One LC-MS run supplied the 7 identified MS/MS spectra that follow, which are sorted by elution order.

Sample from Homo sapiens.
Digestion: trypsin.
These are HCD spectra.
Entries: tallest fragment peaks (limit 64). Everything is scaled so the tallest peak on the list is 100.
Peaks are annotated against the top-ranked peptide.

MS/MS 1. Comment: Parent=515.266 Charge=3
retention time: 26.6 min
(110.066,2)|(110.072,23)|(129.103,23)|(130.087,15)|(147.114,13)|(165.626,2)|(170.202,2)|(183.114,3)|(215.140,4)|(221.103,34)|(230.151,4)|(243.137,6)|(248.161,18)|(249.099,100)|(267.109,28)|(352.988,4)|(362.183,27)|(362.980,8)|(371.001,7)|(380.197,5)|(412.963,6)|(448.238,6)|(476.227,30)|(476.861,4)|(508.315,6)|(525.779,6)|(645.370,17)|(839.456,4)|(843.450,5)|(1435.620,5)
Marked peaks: 110.072 [imm(H)], 129.103 [y(1)-H2O+], 130.087 [y(1)-NH3+], 147.114 [y(1)+], 215.140 [LT internal], 230.151 [y(2)-H2O+], 248.161 [y(2)+], 249.099 [b(2)-H2O+], 267.109 [b(2)+], 362.183 [b(3)-H2O+], 380.197 [b(3)+], 476.227 [b(4)-H2O+], 508.315 [y(4)+], 525.779 [y(9)++], 645.370 [y(5)+], 839.456 [y(7)+]
Match: EHLNPNGHHFLTK [confident, 99%]
Measured neutral mass: 1542.776 Da; Residues whose order the peaks leave open: E1-H2, P5-N6, G7-H8, F10-L11

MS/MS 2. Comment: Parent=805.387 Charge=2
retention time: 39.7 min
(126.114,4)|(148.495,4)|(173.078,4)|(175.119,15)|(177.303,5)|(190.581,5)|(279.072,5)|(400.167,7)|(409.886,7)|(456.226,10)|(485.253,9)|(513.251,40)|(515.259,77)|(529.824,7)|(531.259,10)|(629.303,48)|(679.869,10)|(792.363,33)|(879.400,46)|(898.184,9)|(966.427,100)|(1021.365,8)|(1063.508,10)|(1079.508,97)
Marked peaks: 175.119 [y(1)+], 400.167 [b(5)-H2O+], 513.251 [b(6)-H2O+], 515.259 [y(4)+], 531.259 [b(6)+], 629.303 [y(5)+], 792.363 [y(6)+], 879.400 [y(7)+], 966.427 [y(8)+], 1079.508 [y(9)+]
Match: AMAGSIISSYNPQDR [confident, 99%]
Measured neutral mass: 1608.759 Da; Residues whose order the peaks leave open: A1-I6, P12-D14

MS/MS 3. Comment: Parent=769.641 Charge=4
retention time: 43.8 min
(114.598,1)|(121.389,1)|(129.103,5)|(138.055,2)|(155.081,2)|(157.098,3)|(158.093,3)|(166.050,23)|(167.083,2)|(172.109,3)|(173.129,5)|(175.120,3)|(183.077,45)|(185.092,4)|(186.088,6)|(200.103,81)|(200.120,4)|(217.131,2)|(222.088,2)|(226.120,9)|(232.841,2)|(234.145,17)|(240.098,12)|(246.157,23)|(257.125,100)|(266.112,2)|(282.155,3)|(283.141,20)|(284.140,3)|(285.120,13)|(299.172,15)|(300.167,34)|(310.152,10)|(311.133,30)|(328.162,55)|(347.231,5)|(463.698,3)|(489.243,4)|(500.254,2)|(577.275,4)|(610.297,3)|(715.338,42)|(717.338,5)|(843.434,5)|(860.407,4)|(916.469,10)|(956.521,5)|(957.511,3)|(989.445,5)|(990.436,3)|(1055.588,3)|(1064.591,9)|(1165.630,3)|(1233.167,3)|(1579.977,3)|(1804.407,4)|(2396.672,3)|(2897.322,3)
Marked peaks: 157.098 [PS-CO internal], 158.093 [y(1)-NH3+], 167.083 [PS-H2O internal], 172.109 [a(2)+], 175.120 [y(1)+], 183.077 [b(2)-NH3+], 185.092 [PS internal], 186.088 [QG internal], 200.103 [b(2)+], 226.120 [GAP internal], 240.098 [b(3)-NH3+], 246.157 [y(2)+], 257.125 [b(3)+], 300.167 [a(4)+], 310.152 [b(4)-H2O+], 311.133 [b(4)-NH3+], 328.162 [b(4)+], 489.243 [y(5)+], 577.275 [PSPSAH internal], 715.338 [y(7)+], 843.434 [y(8)+], 916.469 [y(27)+++], 956.521 [y(9)+], 1055.588 [y(10)+]
Match: AQGAPSPSAHMNLSALAEGQTVLKPEGGEAR isolated at M+1 [probable, 90%]
Measured neutral mass: 3074.535 Da (M+1 peak); Residues whose order the peaks leave open: A1-Q2, P5-T21, P25-E26, G27-E29

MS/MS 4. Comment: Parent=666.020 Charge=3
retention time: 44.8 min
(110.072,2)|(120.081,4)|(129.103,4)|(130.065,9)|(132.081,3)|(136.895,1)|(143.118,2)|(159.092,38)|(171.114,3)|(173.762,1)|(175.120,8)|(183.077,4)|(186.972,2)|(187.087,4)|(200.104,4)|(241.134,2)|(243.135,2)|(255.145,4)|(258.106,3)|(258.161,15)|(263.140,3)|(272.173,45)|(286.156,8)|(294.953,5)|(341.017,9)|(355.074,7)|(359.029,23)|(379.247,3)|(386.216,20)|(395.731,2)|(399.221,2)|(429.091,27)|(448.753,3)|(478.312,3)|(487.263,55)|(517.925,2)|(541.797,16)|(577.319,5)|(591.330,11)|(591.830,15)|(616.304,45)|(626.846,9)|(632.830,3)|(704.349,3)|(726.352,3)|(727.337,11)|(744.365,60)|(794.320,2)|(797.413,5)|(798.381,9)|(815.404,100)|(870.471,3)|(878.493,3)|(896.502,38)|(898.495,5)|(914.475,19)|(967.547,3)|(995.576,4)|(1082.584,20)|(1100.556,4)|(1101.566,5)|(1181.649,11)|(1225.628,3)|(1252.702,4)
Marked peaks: 110.072 [imm(H)], 120.081 [imm(F)], 143.118 [VA-CO internal], 159.092 [imm(W)], 171.114 [VA internal], 175.120 [y(1)+], 200.104 [AQ internal], 255.145 [y(2)-NH3+], 258.161 [VW-CO internal], 272.173 [y(2)+], 286.156 [VW internal], 379.247 [b(3)+], 386.216 [y(3)+], 399.221 [b(7)++], 448.753 [b(8)++], 478.312 [b(4)+], 487.263 [y(4)+], 541.797 [b(9)++], 591.330 [b(10)++], 591.830 [b(10)++ iso1], 616.304 [y(5)+], 626.846 [b(11)++], 726.352 [y(6)-H2O+], 727.337 [y(6)-NH3+], 744.365 [y(6)+], 797.413 [b(14)-NH3++], 798.381 [y(7)-NH3+], 815.404 [y(7)+], 878.493 [b(8)-H2O+], 896.502 [b(8)+], 914.475 [y(8)+], 1082.584 [b(9)+], 1100.556 [y(9)+], 1181.649 [b(10)+], 1252.702 [b(11)+]
Match: KLHVGDFVWVAQETNPR [confident, 99%]
Measured neutral mass: 1995.038 Da; Residues whose order the peaks leave open: K1-H3, G5-F7

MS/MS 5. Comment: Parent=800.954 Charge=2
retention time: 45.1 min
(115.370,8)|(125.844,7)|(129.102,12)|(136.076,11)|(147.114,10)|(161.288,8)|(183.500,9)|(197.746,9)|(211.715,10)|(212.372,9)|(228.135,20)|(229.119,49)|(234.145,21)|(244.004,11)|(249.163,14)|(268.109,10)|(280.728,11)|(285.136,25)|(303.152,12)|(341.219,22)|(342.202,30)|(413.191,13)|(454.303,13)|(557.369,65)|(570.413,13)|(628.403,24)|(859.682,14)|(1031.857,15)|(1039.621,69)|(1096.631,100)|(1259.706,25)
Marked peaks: 129.102 [y(1)-H2O+], 136.076 [imm(Y)], 147.114 [y(1)+], 229.119 [b(2)+], 234.145 [y(2)+], 342.202 [b(3)+], 557.369 [y(5)+], 628.403 [y(6)+], 1039.621 [y(10)+], 1096.631 [y(11)+], 1259.706 [y(12)+]
Match: VQ[Deamidated]LYGPTNVAPIISK [confident, 99%]
Measured neutral mass: 1599.893 Da; Residues whose order the peaks leave open: V1-Q2, P6-V9, P11-I13

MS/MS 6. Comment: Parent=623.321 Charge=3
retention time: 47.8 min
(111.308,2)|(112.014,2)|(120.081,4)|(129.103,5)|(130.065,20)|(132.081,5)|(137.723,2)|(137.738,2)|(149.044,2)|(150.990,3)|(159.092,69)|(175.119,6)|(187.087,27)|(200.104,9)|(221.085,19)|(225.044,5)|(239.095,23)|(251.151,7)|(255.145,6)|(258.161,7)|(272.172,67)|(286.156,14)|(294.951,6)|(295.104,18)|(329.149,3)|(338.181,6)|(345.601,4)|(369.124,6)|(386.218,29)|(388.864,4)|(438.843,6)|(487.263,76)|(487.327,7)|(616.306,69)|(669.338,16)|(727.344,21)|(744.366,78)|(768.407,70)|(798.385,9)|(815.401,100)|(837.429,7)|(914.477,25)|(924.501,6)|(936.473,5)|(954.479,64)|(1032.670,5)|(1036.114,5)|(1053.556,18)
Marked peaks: 120.081 [imm(F)], 159.092 [imm(W)], 175.119 [y(1)+], 200.104 [AQ internal], 251.151 [b(2)+], 255.145 [y(2)-NH3+], 258.161 [VW-CO internal], 272.172 [y(2)+], 286.156 [VW internal], 329.149 [AQE internal], 386.218 [y(3)+], 487.263 [y(4)+], 616.306 [y(5)+], 669.338 [b(6)+], 727.344 [y(6)-NH3+], 744.366 [y(6)+], 768.407 [b(7)+], 798.385 [y(7)-NH3+], 815.401 [y(7)+], 914.477 [y(8)+], 936.473 [b(8)-H2O+], 954.479 [b(8)+], 1053.556 [b(9)+]
Match: LHVGDFVWVAQETNPR [confident, 99%]
Measured neutral mass: 1866.941 Da; Residues whose order the peaks leave open: L1-H2, V3-F6

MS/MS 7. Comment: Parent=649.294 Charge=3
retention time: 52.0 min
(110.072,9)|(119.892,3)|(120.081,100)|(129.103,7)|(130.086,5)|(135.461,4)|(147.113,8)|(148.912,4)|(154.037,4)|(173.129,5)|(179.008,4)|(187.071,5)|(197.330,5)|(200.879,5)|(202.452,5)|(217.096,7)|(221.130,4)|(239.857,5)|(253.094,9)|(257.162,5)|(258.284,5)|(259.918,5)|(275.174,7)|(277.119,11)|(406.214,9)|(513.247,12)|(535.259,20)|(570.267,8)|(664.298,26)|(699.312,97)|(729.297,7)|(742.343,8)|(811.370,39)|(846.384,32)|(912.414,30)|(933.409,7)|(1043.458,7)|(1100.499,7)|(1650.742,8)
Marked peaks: 110.072 [imm(H)], 120.081 [imm(F)], 129.103 [y(1)-H2O+], 130.086 [y(1)-NH3+], 147.113 [y(1)+], 187.071 [GE internal], 253.094 [b(2)+], 257.162 [y(2)-H2O+], 275.174 [y(2)+], 277.119 [EF internal], 406.214 [y(3)+], 513.247 [b(4)+], 535.259 [y(4)+], 570.267 [b(5)+], 664.298 [y(5)+], 699.312 [b(6)+], 811.370 [y(6)+], 846.384 [b(7)+], 912.414 [y(7)+], 933.409 [b(8)+], 1100.499 [y(9)+]
Match: HDFIGEFSTTFEEMQK [confident, 99%]
Measured neutral mass: 1944.860 Da; Residues whose order the peaks leave open: H1-D2, F3-I4